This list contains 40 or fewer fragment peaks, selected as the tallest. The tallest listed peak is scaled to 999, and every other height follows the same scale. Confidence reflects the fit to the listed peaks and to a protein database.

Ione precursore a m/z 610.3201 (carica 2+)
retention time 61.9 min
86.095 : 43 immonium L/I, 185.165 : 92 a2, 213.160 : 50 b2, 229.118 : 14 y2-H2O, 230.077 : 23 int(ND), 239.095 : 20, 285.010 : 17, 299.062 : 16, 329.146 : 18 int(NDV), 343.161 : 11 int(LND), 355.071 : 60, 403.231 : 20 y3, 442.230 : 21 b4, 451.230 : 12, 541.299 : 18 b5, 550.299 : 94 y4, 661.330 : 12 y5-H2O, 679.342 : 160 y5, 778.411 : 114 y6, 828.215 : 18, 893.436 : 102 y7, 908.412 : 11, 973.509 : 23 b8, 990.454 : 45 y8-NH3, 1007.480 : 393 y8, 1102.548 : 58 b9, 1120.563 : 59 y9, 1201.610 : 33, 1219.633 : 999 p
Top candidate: VLNDVEFREV
ID confidence: near certain, 99%
Next best: none
Molecular formula: C54H86N14O18 | Error: +1.0 ppm | Intensity explained: 93% | Measured neutral mass: 1218.626 Da | Stretches of unproven order: none

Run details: Species sampled: Homo sapiens. These are peptides measured without any protease digest. Note that the instrument was Orbitrap Fusion.